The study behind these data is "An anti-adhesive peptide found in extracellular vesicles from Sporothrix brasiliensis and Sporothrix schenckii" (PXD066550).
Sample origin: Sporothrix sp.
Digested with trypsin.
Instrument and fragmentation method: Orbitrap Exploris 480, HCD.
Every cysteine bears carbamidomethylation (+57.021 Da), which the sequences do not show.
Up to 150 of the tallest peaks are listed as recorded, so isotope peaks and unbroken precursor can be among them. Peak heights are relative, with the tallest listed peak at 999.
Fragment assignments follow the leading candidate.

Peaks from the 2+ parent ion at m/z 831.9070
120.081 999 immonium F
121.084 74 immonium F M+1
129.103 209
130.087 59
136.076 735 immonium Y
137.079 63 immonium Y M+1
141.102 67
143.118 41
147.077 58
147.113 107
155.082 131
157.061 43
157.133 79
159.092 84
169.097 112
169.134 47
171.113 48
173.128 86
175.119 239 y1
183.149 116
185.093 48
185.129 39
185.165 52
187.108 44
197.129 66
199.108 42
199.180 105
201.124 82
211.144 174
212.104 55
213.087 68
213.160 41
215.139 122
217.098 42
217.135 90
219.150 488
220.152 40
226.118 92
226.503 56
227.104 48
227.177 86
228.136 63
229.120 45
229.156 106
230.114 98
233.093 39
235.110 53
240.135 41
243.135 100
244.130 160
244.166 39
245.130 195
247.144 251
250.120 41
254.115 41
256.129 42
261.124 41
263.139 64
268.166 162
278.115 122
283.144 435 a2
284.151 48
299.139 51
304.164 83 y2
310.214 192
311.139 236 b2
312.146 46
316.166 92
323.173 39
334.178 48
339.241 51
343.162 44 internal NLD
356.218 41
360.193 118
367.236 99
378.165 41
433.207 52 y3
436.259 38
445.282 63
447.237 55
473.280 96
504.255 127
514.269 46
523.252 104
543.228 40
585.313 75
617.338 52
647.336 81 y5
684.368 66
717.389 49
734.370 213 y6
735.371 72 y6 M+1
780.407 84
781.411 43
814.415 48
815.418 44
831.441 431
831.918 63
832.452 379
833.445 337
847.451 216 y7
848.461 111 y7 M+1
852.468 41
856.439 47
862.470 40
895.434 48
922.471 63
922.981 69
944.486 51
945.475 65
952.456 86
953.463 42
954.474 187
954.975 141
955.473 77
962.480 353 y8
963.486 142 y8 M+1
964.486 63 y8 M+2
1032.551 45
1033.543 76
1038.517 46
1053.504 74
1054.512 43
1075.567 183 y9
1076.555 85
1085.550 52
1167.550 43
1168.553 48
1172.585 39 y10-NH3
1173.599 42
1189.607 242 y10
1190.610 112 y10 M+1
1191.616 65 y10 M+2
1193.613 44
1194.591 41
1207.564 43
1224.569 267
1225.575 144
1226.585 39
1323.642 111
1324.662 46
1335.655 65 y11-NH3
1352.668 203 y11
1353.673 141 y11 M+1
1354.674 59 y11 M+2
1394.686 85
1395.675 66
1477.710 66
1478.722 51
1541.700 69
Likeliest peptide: FYYNLDLSTIEER - 99%
Calculated mass: 1661.7937 Da | Precursor mass error: +3.5 ppm | Share of listed intensity explained: 33% | Bond coverage: 10 of 12 | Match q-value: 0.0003 | Precursor neutral mass: 1661.799 Da | Stretches of unproven order: F1-Y2, T9-I10